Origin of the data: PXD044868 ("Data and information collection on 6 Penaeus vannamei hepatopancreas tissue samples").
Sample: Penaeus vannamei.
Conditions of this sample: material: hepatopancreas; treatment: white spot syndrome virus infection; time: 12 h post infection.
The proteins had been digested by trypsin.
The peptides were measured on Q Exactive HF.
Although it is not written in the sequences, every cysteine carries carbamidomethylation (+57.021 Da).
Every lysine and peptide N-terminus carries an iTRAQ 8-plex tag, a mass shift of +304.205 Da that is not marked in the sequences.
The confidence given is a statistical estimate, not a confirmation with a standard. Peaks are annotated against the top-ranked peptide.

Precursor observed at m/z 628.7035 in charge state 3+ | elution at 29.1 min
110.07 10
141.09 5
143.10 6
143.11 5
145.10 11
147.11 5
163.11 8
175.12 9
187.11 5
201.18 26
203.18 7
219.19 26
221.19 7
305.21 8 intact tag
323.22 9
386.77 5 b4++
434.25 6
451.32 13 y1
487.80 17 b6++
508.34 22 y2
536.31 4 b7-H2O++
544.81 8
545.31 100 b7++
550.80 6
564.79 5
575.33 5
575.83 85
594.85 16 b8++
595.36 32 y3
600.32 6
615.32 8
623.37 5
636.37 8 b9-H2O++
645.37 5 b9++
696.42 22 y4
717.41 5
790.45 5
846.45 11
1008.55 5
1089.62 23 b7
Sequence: RVVLSDDVTSGK (almost certain, 99%)
Modifications: only the fixed ones; Share of listed intensity explained: 48%; Backbone bonds with an ion: 7 of 11; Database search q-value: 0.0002; Measured neutral mass: 1883.089 Da